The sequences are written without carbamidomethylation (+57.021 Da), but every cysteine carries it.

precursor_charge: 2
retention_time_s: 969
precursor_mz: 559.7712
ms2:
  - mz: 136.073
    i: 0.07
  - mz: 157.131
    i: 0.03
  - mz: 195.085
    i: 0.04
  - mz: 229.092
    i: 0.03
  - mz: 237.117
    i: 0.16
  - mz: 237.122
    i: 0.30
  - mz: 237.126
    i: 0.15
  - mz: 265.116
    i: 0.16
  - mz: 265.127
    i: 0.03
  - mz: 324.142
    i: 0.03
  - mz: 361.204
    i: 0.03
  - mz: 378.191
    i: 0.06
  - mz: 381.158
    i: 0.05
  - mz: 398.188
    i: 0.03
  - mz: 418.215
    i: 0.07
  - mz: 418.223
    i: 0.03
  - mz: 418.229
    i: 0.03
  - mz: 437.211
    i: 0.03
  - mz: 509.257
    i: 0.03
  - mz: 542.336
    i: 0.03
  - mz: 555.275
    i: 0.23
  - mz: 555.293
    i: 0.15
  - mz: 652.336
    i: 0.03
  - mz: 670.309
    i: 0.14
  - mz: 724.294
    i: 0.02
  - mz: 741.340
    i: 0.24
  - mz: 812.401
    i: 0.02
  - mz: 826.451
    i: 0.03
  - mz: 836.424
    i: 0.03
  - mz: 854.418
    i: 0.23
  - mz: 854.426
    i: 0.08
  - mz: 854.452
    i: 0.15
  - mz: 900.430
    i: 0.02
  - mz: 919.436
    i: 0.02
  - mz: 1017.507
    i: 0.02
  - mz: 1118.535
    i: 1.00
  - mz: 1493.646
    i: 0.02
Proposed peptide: TYLADHGWR (near certain)
Formula: C51H71N15O14 | Theoretical neutral mass: 1117.5305 Da | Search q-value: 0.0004 | Observed mass: 1117.528 Da | Order not shown by the fragments: W8-R9
Peak identities: 237.122 (a2+), 741.340 (y6+), 555.275 (y4+), 265.116 (b2+), 670.309 (y5+), 854.426 (y7+), 136.073 (Imm-Y), 836.424 (y7-H2O+), 361.204 (y2+), 509.257 (y8++), 418.223 (y3+), 1017.507 (y8+)

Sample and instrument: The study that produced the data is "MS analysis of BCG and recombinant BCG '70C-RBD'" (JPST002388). Experimental condition: organism: Mycobacterium bovis BCG; medium: Sauton medium; extract: SDS-PAGE gel band, in-gel trypsin digest. Digestion protease: trypsin. Acquired on TripleTOF 5600.